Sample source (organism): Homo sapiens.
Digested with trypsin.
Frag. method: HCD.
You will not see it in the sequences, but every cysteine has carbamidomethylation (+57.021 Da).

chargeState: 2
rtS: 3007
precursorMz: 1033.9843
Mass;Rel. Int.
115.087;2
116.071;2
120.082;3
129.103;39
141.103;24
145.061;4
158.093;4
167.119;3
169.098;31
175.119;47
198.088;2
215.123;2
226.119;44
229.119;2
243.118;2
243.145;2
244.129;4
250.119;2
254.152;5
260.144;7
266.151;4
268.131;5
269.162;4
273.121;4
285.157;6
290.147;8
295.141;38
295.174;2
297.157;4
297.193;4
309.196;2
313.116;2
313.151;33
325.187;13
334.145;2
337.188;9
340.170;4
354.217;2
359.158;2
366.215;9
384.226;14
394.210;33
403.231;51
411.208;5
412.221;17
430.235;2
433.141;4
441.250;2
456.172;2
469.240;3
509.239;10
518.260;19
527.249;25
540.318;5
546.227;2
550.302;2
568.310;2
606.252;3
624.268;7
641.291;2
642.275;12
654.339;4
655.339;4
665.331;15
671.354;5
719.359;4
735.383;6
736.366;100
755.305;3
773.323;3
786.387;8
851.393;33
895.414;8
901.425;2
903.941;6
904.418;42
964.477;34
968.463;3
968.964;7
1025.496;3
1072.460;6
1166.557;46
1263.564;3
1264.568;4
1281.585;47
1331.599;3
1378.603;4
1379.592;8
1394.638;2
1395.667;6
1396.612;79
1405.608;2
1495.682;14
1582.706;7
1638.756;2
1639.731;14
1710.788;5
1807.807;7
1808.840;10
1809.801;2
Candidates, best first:
  MKPAGSVN[+0.9840]DMALDAFDLDR (99%)
Formula: C87H139N23O31S2
Monoisotopic mass: 2065.9449 Da
Mass error: +4.4 ppm
Taxon: Homo sapiens
Precursor neutral mass: 2065.954 Da
Stretches of unproven order: M10-A11
Assignments: 120.082 is imm F | 141.103 is int PA-CO | 145.061 is int GS | 158.093 is y1-NH3 | 169.098 is int PA | 175.119 is y1 | 226.119 is int PAG | 229.119 is int LD | 243.118 is b2-NH3 | 244.129 is int GSV | 260.144 is b2 | 273.121 is y2-NH3 | 290.147 is y2 | 297.193 is int KPA | 313.151 is int PAGS | 340.170 is b3-NH3 | 354.217 is int KPAG | 359.158 is int GSVN[+0.9840] | 403.231 is y3 | 411.208 is b4-NH3 | 412.221 is int PAGSV | 433.141 is int N[+0.9840]DMA | 518.260 is y4 | 527.249 is int PAGSVN[+0.9840] | 641.291 is y11²⁺ | 654.339 is b7-NH3 | 665.331 is y5 | 671.354 is b7 | 736.366 is y6 | 786.387 is b8 | 851.393 is y7 | 895.414 is y17-H2O²⁺ | 904.418 is y17²⁺ | 964.477 is y8 | 968.463 is y18²⁺ | 968.964 is y18²⁺ M+1 | 1166.557 is y10 | 1263.564 is y11-H2O | 1264.568 is y11-NH3 | 1281.585 is y11 | 1331.599 is b13 | 1378.603 is y12-H2O | 1379.592 is y12-NH3 | 1396.612 is y12 | 1495.682 is y13 | 1582.706 is y14 | 1639.731 is y15 | 1710.788 is y16 | 1807.807 is y17